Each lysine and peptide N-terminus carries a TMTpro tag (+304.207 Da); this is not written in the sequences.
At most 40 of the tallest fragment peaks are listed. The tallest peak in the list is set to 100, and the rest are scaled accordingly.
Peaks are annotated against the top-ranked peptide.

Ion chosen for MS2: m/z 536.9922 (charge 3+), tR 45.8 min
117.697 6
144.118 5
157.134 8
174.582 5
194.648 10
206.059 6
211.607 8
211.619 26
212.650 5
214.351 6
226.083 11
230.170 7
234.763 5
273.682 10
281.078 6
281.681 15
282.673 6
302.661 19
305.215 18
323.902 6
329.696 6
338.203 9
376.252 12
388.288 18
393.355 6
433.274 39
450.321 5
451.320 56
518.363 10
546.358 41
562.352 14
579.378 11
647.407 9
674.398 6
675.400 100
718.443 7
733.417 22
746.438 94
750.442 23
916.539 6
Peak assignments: 451.32 y1, 579.38 y2, 750.44 y4, 376.25 b1, 433.27 b2, 546.36 b3, 675.40 b4, 746.44 b5, 916.54 b7, 562.35 y2-NH3, 281.68 y2-NH3++, 733.42 y4-NH3, 518.36 a3, 647.41 a4, 718.44 a5, 305.22 cleaved tag
What it could be:
1) AGLEAIGNQK (99%)
PTMs: only the fixed ones
Intensity explained: 70%
Protein: SPARC-like protein 1 (Sparcl1, P70663)
Protein positions: 299-308
Taxon: Mus musculus
Residues the ladder does not order: none

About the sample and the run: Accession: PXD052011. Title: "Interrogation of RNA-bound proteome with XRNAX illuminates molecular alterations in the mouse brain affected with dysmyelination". The biological material was derived from Mus musculus. Experimental condition: material: whole brain. Digested with trypsin. Data were collected with HCD fragmentation on Q Exactive HF-X.